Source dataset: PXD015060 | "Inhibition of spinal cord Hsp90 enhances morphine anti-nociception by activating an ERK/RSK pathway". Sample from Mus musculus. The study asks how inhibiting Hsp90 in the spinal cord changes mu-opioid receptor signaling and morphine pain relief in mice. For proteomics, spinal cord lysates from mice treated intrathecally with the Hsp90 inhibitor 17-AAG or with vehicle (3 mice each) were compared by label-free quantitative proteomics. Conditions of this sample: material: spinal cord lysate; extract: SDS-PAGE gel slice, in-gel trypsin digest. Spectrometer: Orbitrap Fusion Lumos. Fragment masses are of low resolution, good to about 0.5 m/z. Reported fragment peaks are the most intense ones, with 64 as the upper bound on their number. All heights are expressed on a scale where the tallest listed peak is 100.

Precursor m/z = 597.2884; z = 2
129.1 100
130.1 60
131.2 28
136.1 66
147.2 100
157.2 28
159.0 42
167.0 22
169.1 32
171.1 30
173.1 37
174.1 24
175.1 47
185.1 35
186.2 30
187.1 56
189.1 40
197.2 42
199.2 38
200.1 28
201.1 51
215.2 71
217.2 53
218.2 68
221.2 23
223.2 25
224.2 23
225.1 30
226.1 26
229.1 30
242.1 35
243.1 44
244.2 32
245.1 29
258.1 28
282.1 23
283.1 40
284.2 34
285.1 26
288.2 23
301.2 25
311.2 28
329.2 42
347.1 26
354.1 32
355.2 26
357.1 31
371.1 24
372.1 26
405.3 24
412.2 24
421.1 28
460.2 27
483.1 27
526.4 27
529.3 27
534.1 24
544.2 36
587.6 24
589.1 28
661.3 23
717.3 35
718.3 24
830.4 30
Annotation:
m/z 147.2: y1 +K
m/z 218.2: y2 +A
m/z 347.1: y3 +E
m/z 460.2: y4 +L
m/z 717.3: y6 +QE
m/z 217.2: b2 +DT
m/z 129.1: y1-18
m/z 199.2: b2-18
m/z 189.1: a2
m/z 830.4: y7 or b7-17
Rank 1: DTM(ox)LQELEAK
ID confidence: 0.99
Modified residues: oxidation on M3 | Precursor mass error: -1.9 ppm | Matched intensity: 23% | Bonds covered: 6 of 9 | Source protein: GRIP and coiled-coil domain-containing protein 2 (Gcc2, Q8CHG3) | Residues: 574-583 | Order taken from the database: D1-T2, M3-L4, Q5-E6